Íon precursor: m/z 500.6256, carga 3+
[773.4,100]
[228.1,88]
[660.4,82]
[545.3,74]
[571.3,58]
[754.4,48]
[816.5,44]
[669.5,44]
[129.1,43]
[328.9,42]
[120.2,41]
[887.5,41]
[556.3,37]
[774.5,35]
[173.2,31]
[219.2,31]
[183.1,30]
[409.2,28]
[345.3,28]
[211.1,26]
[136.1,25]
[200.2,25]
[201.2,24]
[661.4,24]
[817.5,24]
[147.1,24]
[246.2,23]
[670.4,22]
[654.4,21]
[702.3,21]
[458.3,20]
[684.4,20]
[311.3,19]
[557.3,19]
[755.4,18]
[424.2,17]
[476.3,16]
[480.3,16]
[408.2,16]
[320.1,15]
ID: SLKQNIFLFYVK - 99%
Chemical formula: C74H114N16O17 | Mass error: +0.1 ppm | Taxon: Mus musculus | Measured neutral mass: 1498.855 Da | Residues the ladder does not order: S1-N5
Identified fragments: 147.1: y1+, 246.2: y2+, 409.2: y3+, 556.3: y4+, 669.5: y5+, 816.5: y6+, 571.3: b5+, 684.4: b6+, 129.1: y1-H2O+, 228.1: y2-H2O+, 183.1: b2-H2O+, 173.2: a2+, 120.2: imm(F), 136.1: imm(Y), 670.4: y5+ isotope, 817.5: y6+ isotope

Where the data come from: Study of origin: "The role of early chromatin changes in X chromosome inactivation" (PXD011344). Biological source: Mus musculus. The proteins were cleaved with trypsin. Which instrument and fragmentation? Orbitrap Fusion and HCD. Low-resolution MS/MS; allow 0.5 m/z on fragment masses.